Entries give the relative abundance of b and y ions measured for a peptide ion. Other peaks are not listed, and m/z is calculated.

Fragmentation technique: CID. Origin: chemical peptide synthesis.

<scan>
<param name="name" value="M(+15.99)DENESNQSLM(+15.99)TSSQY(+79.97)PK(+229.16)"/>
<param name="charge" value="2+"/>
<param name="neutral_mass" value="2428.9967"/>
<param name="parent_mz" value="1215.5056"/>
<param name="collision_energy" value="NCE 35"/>
<ions>
<pt mz="376.276" intensity="110" annotation="y_1"/>
<pt mz="473.328" intensity="999" annotation="y_2"/>
<pt mz="506.155" intensity="30" annotation="b_4"/>
<pt mz="635.198" intensity="70" annotation="b_5"/>
<pt mz="716.358" intensity="480" annotation="y_3"/>
<pt mz="797.873" intensity="30" annotation="y_11²⁺"/>
<pt mz="836.273" intensity="40" annotation="b_7"/>
<pt mz="844.417" intensity="30" annotation="y_4"/>
<pt mz="854.894" intensity="40" annotation="y_12²⁺"/>
<pt mz="931.449" intensity="509" annotation="y_5"/>
<pt mz="962.932" intensity="20" annotation="y_14²⁺"/>
<pt mz="964.331" intensity="200" annotation="b_8"/>
<pt mz="1018.481" intensity="420" annotation="y_6"/>
<pt mz="1019.953" intensity="380" annotation="y_15²⁺"/>
<pt mz="1051.363" intensity="100" annotation="b_9"/>
<pt mz="1084.474" intensity="90" annotation="y_16²⁺"/>
<pt mz="1119.528" intensity="519" annotation="y_7"/>
<pt mz="1141.988" intensity="30" annotation="y_17²⁺"/>
<pt mz="1164.447" intensity="110" annotation="b_10"/>
<pt mz="1266.564" intensity="470" annotation="y_8"/>
<pt mz="1311.483" intensity="90" annotation="b_11"/>
<pt mz="1379.648" intensity="160" annotation="y_9"/>
<pt mz="1412.530" intensity="110" annotation="b_12"/>
<pt mz="1466.680" intensity="390" annotation="y_10"/>
<pt mz="1499.562" intensity="50" annotation="b_13"/>
<pt mz="1586.594" intensity="20" annotation="b_14"/>
<pt mz="1708.781" intensity="70" annotation="y_12"/>
<pt mz="1714.653" intensity="130" annotation="b_15"/>
<pt mz="1795.813" intensity="130" annotation="y_13"/>
<pt mz="1924.856" intensity="30" annotation="y_14"/>
<pt mz="1957.683" intensity="250" annotation="b_16"/>
</ions>
</scan>

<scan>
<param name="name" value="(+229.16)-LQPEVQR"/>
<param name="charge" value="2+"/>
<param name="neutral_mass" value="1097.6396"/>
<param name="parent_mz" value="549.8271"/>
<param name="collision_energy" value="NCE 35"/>
<ions>
<pt mz="175.119" intensity="211" annotation="y_1"/>
<pt mz="303.178" intensity="55" annotation="y_2"/>
<pt mz="314.674" intensity="44" annotation="y_5²⁺"/>
<pt mz="343.254" intensity="488" annotation="b_1"/>
<pt mz="402.246" intensity="766" annotation="y_3"/>
<pt mz="471.313" intensity="999" annotation="b_2"/>
<pt mz="531.289" intensity="833" annotation="y_4"/>
<pt mz="568.366" intensity="44" annotation="b_3"/>
<pt mz="628.341" intensity="710" annotation="y_5"/>
<pt mz="697.408" intensity="999" annotation="b_4"/>
<pt mz="756.400" intensity="455" annotation="y_6"/>
<pt mz="796.477" intensity="444" annotation="b_5"/>
<pt mz="924.535" intensity="433" annotation="b_6"/>
</ions>
</scan>